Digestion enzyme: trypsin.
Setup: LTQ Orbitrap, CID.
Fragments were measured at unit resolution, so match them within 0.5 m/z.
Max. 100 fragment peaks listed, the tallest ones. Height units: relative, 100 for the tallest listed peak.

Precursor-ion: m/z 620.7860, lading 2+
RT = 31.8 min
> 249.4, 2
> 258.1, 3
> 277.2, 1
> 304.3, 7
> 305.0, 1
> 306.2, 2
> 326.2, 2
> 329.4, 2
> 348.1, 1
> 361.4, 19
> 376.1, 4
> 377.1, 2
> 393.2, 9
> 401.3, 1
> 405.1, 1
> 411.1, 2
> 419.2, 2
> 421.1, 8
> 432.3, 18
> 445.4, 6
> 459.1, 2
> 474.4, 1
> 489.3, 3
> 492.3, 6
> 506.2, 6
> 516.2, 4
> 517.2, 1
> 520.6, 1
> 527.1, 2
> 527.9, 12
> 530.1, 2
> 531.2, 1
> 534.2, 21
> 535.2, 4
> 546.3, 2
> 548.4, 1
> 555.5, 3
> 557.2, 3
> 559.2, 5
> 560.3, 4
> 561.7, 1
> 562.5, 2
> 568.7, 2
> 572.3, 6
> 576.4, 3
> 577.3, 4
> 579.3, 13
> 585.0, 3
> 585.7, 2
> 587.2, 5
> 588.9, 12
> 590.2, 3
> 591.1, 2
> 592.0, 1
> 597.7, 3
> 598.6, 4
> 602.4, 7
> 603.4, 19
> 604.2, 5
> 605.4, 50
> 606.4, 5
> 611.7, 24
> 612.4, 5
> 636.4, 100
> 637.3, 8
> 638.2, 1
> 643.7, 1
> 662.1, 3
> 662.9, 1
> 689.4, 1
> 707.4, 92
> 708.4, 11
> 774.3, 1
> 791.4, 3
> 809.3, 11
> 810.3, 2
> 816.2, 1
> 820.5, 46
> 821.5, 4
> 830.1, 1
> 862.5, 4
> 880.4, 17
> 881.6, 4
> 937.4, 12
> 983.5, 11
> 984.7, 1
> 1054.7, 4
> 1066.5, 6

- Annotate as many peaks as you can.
  304.3,y2
361.4,y3
432.3,y4
579.3,y5
636.4,y6
707.4,y7
820.5,y8
983.5,y9
492.3,y9 2+
1054.7,y10
527.9,y10 2+
258.1,b3
421.1,b4
534.2,b5
605.4,b6
809.3,b8
880.4,b9
937.4,b10
1066.5,b11
516.2,b5-H2O
791.4,b8-H2O
862.5,b9-H2O
393.2,a4
506.2,a5
577.3,a6
611.7,prec-H2O 2+
517.2,b5-H2O isotope
535.2,b5 isotope
606.4,b6 isotope
637.3,y6 isotope
708.4,y7 isotope
810.3,b8 isotope
821.5,y8 isotope
881.6,b9 isotope
984.7,y9 isotope

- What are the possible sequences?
  GEAYIAGM(ox)AGER (confidence 99%)

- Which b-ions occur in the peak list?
  b3, b4, b5, b6, b8, b9, b10 and b11.

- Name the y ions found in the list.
  y2, y3, y4, y5, y6, y7, y8, y9 and y10.